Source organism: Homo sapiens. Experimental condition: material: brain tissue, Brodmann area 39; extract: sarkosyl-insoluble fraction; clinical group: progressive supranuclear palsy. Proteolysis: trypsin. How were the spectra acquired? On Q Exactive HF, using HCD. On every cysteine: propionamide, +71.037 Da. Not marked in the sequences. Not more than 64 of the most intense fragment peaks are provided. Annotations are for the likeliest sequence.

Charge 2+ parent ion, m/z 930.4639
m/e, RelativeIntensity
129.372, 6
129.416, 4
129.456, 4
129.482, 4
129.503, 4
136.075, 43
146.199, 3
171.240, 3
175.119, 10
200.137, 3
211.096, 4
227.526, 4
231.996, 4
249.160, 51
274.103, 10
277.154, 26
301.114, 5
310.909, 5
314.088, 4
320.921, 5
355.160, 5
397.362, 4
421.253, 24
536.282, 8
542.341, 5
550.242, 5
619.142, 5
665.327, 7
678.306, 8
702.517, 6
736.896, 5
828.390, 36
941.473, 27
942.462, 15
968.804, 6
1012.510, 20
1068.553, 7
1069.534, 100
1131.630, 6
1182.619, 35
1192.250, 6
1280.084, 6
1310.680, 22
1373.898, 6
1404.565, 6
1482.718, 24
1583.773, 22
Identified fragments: 175.119 -> y1 +R | 421.253 -> y3 +FV | 536.282 -> y4 +D | 665.327 -> y5 +Q[Deamidated] | 828.390 -> y6 +Y | 941.473 -> y7 +L | 1012.510 -> y8 +A | 1069.534 -> y9 +G | 1182.619 -> y10 +L | 1310.680 -> y11 +Q | 1482.718 -> y13 +GD | 1583.773 -> y14 +T | 277.154 -> b2 +YI | 550.242 -> b5 +TGD | 678.306 -> b6 +Q | 249.160 -> a2 | 274.103 -> internal-TGD | 301.114 -> internal-GDQ | 136.075 -> immonium Y
Ranking: {"YITGDQLGALYQ[Deamidated]DFVR": "99%"}
Mods: deamidation on Q12; Elemental formula: C85H126N20O27; Theoretical neutral mass: 1858.9101 Da; Precursor mass error: +1.7 ppm; Matched intensity: 77%; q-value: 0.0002; Precursor neutral mass: 1858.913 Da